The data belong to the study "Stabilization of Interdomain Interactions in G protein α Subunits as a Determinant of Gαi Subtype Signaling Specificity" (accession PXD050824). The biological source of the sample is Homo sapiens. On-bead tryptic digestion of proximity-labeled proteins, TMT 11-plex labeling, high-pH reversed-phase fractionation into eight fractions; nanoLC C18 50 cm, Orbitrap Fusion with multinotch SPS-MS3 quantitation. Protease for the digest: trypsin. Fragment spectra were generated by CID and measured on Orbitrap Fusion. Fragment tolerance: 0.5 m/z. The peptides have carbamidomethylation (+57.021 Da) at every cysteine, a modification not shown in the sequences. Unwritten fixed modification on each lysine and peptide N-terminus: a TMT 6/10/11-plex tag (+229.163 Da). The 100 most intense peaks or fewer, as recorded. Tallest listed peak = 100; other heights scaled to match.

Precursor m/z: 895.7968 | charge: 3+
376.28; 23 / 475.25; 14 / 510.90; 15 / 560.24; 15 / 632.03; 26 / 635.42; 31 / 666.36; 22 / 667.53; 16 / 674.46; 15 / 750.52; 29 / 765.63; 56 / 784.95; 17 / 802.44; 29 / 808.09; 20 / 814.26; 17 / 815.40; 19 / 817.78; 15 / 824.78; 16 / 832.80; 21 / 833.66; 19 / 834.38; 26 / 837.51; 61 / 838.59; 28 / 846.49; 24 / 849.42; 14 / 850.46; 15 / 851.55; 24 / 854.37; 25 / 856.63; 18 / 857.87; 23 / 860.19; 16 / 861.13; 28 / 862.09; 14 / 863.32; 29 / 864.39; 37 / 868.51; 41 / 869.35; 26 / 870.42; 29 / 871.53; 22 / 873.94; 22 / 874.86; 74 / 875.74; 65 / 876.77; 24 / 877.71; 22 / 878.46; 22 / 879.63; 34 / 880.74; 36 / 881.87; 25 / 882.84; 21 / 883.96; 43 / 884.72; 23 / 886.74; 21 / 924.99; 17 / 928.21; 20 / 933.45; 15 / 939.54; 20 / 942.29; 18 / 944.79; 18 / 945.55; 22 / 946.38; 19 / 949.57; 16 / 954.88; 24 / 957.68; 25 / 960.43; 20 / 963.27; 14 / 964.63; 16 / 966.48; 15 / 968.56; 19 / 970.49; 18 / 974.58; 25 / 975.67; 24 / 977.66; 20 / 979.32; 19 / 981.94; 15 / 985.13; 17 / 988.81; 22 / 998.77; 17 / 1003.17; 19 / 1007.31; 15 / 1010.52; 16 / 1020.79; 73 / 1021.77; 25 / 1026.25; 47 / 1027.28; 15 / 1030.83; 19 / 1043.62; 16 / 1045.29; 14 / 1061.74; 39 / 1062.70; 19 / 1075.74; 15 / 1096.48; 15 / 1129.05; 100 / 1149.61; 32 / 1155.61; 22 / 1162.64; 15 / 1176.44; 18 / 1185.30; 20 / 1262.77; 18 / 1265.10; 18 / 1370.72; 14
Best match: SPLFQFAEISSSTSHSDASTK (0.99)
Monoisotopic mass: 2684.3699 Da; Error: -0.5 ppm; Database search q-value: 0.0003; Neutral mass: 2684.369 Da; Order not fixed by the main ion series: P2-F4, T13-S14, A18-T20
Peaks accounted for:
mz,ion
376.28,y1
635.42,y4
750.52,y5
837.51,y6
974.58,y7
1162.64,y9
1185.30,y20 2+
674.46,b4
802.44,b5
949.57,b6
1020.79,b7
1149.61,b8
1262.77,b9
856.63,b14 2+
924.99,b15 2+
968.56,b16 2+
1026.25,b17 2+
1155.61,b20 2+
1043.62,y8-H2O
1061.74,y8 or b18 2+
838.59,y6 isotope
1021.77,b7 isotope